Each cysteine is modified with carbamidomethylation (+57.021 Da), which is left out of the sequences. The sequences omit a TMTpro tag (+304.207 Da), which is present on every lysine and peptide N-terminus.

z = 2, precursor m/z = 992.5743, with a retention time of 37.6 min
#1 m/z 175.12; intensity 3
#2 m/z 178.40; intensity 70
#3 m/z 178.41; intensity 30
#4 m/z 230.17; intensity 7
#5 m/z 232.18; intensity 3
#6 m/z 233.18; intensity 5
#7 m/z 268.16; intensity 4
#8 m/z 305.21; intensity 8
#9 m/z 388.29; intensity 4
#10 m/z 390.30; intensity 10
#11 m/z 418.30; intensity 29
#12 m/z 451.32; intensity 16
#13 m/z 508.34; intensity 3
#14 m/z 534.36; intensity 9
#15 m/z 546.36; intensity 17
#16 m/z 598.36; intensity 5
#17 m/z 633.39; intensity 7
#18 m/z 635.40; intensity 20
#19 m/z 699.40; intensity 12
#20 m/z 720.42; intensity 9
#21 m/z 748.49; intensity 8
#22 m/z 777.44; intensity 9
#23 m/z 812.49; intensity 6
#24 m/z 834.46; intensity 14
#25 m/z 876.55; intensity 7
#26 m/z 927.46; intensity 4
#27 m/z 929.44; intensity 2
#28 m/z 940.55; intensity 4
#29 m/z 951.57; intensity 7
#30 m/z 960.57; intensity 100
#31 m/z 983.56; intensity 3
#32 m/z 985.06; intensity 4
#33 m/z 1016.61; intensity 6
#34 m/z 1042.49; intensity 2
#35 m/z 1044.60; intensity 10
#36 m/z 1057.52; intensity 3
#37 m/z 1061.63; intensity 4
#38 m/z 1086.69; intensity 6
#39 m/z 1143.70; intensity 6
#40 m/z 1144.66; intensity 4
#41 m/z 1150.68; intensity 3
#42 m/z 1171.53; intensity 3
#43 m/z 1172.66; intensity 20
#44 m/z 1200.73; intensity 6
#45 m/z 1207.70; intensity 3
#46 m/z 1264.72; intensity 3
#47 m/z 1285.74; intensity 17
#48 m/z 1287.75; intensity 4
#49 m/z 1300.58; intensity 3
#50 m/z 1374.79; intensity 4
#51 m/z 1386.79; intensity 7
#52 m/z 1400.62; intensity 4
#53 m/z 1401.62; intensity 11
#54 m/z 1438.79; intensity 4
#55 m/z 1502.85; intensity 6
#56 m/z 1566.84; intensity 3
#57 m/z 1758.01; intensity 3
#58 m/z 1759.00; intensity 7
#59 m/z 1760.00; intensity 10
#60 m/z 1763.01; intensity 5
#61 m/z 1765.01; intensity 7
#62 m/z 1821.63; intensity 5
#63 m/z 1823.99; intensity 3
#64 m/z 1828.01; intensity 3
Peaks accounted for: {"451.32": "y(1) +K", "598.36": "y(2) +M[+15.9949]", "699.40": "y(3) +T", "812.49": "y(4) +I", "940.55": "y(5) +Q", "1150.68": "y(7) +PL", "1207.70": "y(8) +G", "1264.72": "y(9) +G", "1438.79": "y(11) +SS", "1566.84": "y(12) +Q", "418.30": "b(1) +I", "546.36": "b(2) +Q", "633.39": "b(3) +S", "720.42": "b(4) +S", "777.44": "b(5) +G", "834.46": "b(6) +G", "1044.60": "b(8) +PL", "1172.66": "b(9) +Q", "1285.74": "b(10) +I", "1386.79": "b(11) +T", "534.36": "y(2)-64", "635.40": "y(3)-64", "748.49": "y(4)-64", "876.55": "y(5)-64", "1086.69": "y(7)-64", "1143.70": "y(8)-64", "1200.73": "y(9)-64", "1287.75": "y(10)-64", "1374.79": "y(11)-64", "1502.85": "y(12)-64", "390.30": "a(1)", "1016.61": "a(8)", "1144.66": "a(9)", "960.57": "precursor-64(2+)", "983.56": "precursor-18(2+)", "268.16": "int GPL", "305.21": "intact tag"}
Putative IDs: {"IQSSGGPLQITM[+15.9949]K": "99%"}
Formula: C74[13C]14H152N18[15N]4O26S | Monoisotopic mass: 1983.1320 Da | Mass error: +1.0 ppm | Bonds covered: 11 of 12 | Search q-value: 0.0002 | Neutral mass: 1983.134 Da

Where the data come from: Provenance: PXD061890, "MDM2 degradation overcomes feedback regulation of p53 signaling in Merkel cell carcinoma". The sample material stems from Homo sapiens. Cleaved with trypsin. Instrument used: Orbitrap Fusion Lumos. Fragmentation used: HCD.